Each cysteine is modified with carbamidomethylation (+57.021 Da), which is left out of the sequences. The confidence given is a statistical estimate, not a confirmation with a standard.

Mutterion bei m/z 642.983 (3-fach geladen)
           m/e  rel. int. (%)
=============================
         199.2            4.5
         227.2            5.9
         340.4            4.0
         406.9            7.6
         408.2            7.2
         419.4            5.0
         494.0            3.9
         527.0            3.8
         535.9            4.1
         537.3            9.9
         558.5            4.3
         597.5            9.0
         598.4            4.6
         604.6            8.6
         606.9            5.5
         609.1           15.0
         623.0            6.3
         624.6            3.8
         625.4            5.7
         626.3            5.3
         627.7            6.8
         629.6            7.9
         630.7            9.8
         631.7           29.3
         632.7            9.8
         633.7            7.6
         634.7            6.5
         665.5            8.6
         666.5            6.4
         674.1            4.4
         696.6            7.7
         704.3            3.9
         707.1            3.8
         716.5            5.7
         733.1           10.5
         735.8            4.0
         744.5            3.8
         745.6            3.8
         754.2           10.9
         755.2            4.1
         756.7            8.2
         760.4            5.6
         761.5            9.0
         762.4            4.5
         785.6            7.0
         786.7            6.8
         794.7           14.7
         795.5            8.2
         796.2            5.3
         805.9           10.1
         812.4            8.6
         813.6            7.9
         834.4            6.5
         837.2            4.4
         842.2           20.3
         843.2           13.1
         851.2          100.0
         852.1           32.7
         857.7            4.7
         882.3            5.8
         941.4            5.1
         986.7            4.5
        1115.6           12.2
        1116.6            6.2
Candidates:
* LILSTDTLEEFQEM[+15.9949]NK [99%]
Calculated mass: 1925.9292 Da | Explained intensity: 41% | Protein's organism: Mus musculus | Neutral mass: 1925.927 Da | Residues the ladder does not order: S4-T7, E13-K16
What each peak is:
199.2 a2
227.2 b2
340.4 b3
494.0 b9^2
535.9 y8^2
537.3 y4
558.5 b10^2
625.4 b6-H2O
631.7 b11^2
665.5 y5
744.5 b7
794.7 y13^2
795.5 y6-NH3
812.4 y6
851.2 y14^2
941.4 y7
986.7 b9
1115.6 b10
1116.6 b10 isotope

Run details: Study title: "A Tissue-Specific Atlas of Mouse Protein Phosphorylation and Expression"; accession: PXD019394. The specimen is from Mus musculus. Experimental condition: run type: fraction series; material: brain; extract: whole proteome, in-gel tryptic digest; fraction: 12. Enzyme used for proteolysis: trypsin. Data were collected with CID fragmentation on LTQ Orbitrap. The fragment scans are low resolution (about ±0.5 m/z).